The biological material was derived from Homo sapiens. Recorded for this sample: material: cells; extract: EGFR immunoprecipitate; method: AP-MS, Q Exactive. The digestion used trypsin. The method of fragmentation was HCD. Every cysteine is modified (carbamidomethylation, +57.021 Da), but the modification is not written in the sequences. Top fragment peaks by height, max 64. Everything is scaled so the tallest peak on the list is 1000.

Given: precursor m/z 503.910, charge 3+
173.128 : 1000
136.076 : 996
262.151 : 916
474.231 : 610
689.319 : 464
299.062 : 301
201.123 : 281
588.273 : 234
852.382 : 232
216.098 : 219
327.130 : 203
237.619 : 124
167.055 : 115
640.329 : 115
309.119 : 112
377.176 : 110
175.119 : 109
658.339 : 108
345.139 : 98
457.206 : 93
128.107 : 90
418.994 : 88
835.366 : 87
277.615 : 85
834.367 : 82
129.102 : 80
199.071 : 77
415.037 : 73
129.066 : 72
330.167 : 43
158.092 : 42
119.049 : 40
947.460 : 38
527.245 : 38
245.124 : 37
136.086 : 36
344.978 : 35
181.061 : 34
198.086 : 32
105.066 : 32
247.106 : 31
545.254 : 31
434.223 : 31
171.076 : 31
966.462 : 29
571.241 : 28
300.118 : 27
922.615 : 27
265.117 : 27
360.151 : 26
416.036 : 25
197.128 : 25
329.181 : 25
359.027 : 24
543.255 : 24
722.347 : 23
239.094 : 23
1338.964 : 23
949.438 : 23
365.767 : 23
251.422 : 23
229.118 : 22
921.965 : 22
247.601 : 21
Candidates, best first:
- TVESQLYTNPDSR (prob. 0.99)
Elemental formula: C63H100N18O25 | Intensity explained: 80% | Neutral mass: 1508.708 Da | Residues whose order the peaks leave open: T1-V2, S4-Q5
Marked peaks: 136.076 is imm. Y; 158.092 is y1-NH3; 173.128 is a2; 175.119 is y1; 198.086 is internal SQ-H2O; 201.123 is b2; 216.098 is internal SQ; 229.118 is internal VE; 237.619 is y4²⁺; 245.124 is y2-NH3; 247.106 is internal YT-H2O; 262.151 is y2; 265.117 is internal YT; 300.118 is internal PDS; 327.130 is internal NPD; 329.181 is internal SQL; 330.167 is b3; 345.139 is internal ESQ; 360.151 is y3-NH3; 377.176 is y3; 457.206 is y4-NH3; 474.231 is y4; 527.245 is b5-H2O; 545.254 is b5; 571.241 is y5-NH3; 588.273 is y5; 640.329 is b6-H2O; 658.339 is b6; 689.319 is y6; 834.367 is y7-H2O; 835.366 is y7-NH3; 852.382 is y7; 947.460 is y8-H2O